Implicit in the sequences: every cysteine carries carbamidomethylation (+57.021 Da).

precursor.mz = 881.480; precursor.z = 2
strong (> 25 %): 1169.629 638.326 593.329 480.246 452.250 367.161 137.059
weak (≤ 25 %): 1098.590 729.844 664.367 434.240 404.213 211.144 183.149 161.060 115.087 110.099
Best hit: (pyro)-QGTPLIAFSLLPHEQK
Assignment confidence: 0.90
Modified residues: cyclisation to pyroglutamate on the N-terminus; Calculated mass: 1760.9461 Da; Matched intensity: 84%; Bonds covered: 6 of 15; From protein: Pre-rRNA-processing protein TSR1 homolog (TSR1, Q2NL82); Residues: 575-590; Species: Homo sapiens; Measured neutral mass: 1760.945 Da; Order not fixed by the main ion series: Q1-P4, F8-L11, P12-H13, E14-K16
Fragment annotation: 638.326 = y5+, 480.246 = b5+, 452.250 = a5+, 367.161 = b4+, 593.329 = b6+, 1169.629 = y10+, 183.149 = internal PL-CO, 1098.590 = y9+, 211.144 = internal PL, 664.367 = b7+, 404.213 = y3+

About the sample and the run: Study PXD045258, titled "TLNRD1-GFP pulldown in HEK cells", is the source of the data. This sample is of Homo sapiens origin. The sample: strain: HEK293T; material: cell lysate; genotype: transient expression of GFP-TLNRD1; treatment: GFP-TLNRD1 bait; medium: DMEM with 10% fetal bovine serum; extract: GFP-Trap pulldown. Proteolysis: trypsin. Which instrument and fragmentation? Orbitrap Fusion Lumos and HCD.